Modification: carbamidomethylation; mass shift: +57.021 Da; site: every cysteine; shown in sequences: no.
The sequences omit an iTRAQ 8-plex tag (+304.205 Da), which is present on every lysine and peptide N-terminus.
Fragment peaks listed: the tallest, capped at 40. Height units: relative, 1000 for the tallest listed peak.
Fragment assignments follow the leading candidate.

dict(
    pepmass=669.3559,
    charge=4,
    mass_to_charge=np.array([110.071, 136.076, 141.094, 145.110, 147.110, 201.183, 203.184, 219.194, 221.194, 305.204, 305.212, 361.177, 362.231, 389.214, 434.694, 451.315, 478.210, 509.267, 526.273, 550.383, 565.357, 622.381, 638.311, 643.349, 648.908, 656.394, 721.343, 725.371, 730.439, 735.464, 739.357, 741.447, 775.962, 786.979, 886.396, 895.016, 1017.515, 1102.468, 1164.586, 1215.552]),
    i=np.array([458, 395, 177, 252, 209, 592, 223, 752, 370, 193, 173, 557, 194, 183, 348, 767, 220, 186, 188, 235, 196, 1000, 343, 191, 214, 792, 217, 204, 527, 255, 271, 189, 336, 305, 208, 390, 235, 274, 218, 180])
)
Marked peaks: 451.315 -> y1 +K, 565.357 -> y2 +N, 622.381 -> y3 +G, 735.464 -> y4 +L, 648.908 -> y6++ +KE, 730.439 -> y7++ +Y, 786.979 -> y8++ +L, 895.016 -> y10++ +SE, 362.231 -> b1 +G, 509.267 -> b2 +M[Oxidation], 638.311 -> b3 +E, 739.357 -> b4 +T, 886.396 -> b5 +M[Oxidation], 1102.468 -> b7 +SE, 1215.552 -> b8 +L, 721.343 -> b4-H2O, 136.076 -> imm. Y, 305.212 -> tag ion
Putative peptide: GM[Oxidation]ETM[Oxidation]SELYKELGNK
P(correct): 0.99
Mods: oxidation on M2 and oxidation on M5 | Chemical formula: C94[13C]21H192N27[15N]3O37S2 | Error: -6.6 ppm | Share of listed intensity explained: 46%

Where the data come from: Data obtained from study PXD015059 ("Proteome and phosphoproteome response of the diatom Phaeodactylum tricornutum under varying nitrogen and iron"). Sample species: Phaeodactylum tricornutum. Conditions of this sample: material: cells; fraction: fraction 2. Instrument for these spectra: LTQ Orbitrap Velos.